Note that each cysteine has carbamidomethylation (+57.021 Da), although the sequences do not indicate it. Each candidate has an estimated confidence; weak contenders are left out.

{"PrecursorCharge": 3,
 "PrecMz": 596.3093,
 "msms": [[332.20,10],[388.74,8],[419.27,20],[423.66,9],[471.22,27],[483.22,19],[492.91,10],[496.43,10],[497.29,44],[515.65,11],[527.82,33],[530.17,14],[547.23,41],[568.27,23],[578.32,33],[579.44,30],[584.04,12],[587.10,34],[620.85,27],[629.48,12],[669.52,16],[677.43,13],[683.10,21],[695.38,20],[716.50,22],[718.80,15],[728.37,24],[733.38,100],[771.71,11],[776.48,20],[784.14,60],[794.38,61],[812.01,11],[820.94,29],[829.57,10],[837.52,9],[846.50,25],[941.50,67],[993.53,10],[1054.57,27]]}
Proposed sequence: HELLDSVFLWQSGQK (confident)
Mods: none; Mass error: +0.6 ppm; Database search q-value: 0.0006; Organism: Staphylococcus aureus; Precursor neutral mass: 1785.906 Da
Identified fragments: [(332.20, "y3"), (388.74, "b7-H2O²⁺"), (419.27, "y4"), (423.66, "y7²⁺"), (471.22, "b8²⁺"), (497.29, "y8²⁺"), (527.82, "b9²⁺"), (547.23, "y5"), (620.85, "b10²⁺"), (677.43, "b6-H2O"), (695.38, "b6"), (728.37, "b12²⁺"), (733.38, "y6"), (794.38, "b7"), (812.01, "b14-H2O²⁺"), (820.94, "b14²⁺"), (846.50, "y7"), (941.50, "b8"), (993.53, "y8"), (1054.57, "b9")]

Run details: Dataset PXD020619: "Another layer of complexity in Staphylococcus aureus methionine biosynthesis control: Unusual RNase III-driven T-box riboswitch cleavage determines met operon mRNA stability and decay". The origin of the sample is Staphylococcus aureus subsp. aureus str. Newman. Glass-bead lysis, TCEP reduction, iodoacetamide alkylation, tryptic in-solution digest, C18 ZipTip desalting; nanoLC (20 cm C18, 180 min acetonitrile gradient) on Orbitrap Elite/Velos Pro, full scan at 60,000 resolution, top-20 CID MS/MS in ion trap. Conditions of this sample: strain: Newman; material: cells; medium: chemically defined medium without methionine; treatment: methionine addition after methionine deprivation; dose: 10 mM methionine. Proteolysis: trypsin. Fragment m/z values are accurate only to about 0.5.